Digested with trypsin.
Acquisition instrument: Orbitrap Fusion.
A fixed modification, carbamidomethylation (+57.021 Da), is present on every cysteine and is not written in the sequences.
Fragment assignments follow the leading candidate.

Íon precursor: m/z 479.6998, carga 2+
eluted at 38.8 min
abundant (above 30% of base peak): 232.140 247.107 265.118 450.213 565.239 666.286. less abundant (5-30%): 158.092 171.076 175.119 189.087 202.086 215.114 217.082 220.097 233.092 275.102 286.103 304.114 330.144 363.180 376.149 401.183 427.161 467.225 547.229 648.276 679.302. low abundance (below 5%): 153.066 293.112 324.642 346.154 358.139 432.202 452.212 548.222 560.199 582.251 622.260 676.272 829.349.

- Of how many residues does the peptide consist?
  The peptide is 8 residues long.

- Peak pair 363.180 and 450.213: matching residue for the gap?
  The match is serine (S): gap 87.033, residue mass 87.032.

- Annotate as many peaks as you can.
  y4: 450.213
y6: 666.286
a2: 265.118
y5: 565.239
y2: 232.140
y3: 363.180
y1: 175.119
b2-H2O: 275.102
int TD: 217.082
y2-NH3: 215.114
y5-H2O: 547.229
b3-H2O: 376.149
y1-NH3: 158.092
y6-H2O: 648.276
int TDS: 304.114
int TD-CO: 189.087
int TDS-H2O: 286.103
b2: 293.112
y3-NH3: 346.154
y6-H2O++: 324.642
y7: 829.349
y4-H2O: 432.202

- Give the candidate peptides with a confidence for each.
    EYTDSMGR (99%)